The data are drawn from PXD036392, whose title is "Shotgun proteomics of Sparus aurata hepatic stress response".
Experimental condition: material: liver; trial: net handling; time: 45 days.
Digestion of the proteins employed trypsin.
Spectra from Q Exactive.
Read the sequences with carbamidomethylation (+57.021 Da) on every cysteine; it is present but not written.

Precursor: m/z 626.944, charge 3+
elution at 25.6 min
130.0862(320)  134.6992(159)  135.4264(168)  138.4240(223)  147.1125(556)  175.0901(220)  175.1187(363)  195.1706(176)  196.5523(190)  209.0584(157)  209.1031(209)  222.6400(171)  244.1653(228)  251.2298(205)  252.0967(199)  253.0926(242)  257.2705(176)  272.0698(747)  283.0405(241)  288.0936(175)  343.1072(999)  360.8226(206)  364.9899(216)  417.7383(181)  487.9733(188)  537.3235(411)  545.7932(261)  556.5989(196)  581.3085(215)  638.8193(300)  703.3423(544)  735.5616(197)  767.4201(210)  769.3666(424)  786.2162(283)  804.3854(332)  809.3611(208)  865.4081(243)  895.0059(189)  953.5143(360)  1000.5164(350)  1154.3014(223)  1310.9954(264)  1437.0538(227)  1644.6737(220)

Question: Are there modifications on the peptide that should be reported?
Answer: Yes - cyclisation to pyroglutamate on the N-terminus.

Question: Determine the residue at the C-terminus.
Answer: Lysine [K].

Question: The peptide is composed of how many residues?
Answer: It has 16 residues.

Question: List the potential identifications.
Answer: (pyro)-QCAMEDAHSSELHRPK
Assignment confidence: secure

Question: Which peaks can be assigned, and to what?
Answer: 130.0862 y1-NH3; 147.1125 y1; 209.1031 internal-AH; 244.1653 y2; 272.0698 b2; 343.1072 b3; 537.3235 y4; 545.7932 y9^2; 581.3085 y10^2; 638.8193 y11^2; 703.3423 y12^2; 804.3854 y14^2; 953.5143 y8